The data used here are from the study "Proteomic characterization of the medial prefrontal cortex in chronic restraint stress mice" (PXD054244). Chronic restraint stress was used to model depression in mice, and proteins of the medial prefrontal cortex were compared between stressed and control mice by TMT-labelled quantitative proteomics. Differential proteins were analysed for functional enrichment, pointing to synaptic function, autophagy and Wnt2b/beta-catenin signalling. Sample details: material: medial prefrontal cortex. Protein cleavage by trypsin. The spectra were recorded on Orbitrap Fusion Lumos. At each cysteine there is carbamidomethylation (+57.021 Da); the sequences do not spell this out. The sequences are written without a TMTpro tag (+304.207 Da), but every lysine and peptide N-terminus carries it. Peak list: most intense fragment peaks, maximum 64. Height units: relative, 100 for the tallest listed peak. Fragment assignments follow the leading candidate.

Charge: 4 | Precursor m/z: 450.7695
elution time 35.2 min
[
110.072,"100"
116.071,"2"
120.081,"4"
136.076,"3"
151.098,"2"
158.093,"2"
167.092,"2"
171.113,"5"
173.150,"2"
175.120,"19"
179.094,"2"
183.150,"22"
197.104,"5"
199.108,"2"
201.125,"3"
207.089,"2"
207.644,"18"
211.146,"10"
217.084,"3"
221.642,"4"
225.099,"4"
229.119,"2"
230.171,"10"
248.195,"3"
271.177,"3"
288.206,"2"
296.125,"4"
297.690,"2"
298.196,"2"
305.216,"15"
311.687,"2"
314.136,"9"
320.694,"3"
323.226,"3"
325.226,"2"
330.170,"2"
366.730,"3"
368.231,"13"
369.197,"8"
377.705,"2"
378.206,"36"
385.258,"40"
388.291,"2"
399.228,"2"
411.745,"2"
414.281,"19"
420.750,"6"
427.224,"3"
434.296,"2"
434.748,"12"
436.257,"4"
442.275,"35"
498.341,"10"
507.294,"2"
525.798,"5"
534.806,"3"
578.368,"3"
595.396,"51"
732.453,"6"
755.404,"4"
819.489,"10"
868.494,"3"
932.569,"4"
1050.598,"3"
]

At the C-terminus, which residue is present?
Arginine (R).

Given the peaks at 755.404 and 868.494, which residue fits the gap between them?
The spacing comes out at 113.090. That corresponds to leucine or isoleucine (L/I), residue mass 113.084.

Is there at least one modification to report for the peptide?
No, none.

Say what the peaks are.
y1 175.120
y2 288.206
y3 385.258
y4 498.341
y5 595.396
y5^2 298.196
y6 732.453
y6^2 366.730
y7 819.489
y8 932.569
b1 442.275
b1^2 221.642
b3^2 320.694
b4 755.404
b4^2 378.206
b5 868.494
b5^2 434.748
b7^2 534.806
y1-NH3 158.093
y2-NH3 271.177
y3-NH3 368.231
y5-NH3 578.368
b3-H2O^2 311.687
b4-H2O^2 369.197
b7-H2O 1050.598
b7-H2O^2 525.798
a1 414.281
internal-PT-CO 171.113
internal-PL-CO 183.150
internal-SH-CO 197.104
internal-PT 199.108
internal-LS 201.125
internal-SH-H2O 207.089
internal-PL 211.146
internal-TD 217.084
internal-SH 225.099
internal-DL 229.119
internal-PTD-H2O 296.125
internal-PTD 314.136
internal-TDL 330.170
internal-PTDL 427.224
immonium H 110.072
cleaved tag 305.216

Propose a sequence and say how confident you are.
HPTDLLSHPLPLR
Reliability: very strong, 99%
Not ruled out: n/a

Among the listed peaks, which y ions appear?
y1, y2, y3, y4, y5, y6, y7 and y8.

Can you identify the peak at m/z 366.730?
The identity of the m/z 366.730 peak is y6^2: the last 6 residues (HPLPLR), charge 2+.

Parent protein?
Protein bassoon (Bsn, O88737), residues 2052 to 2064.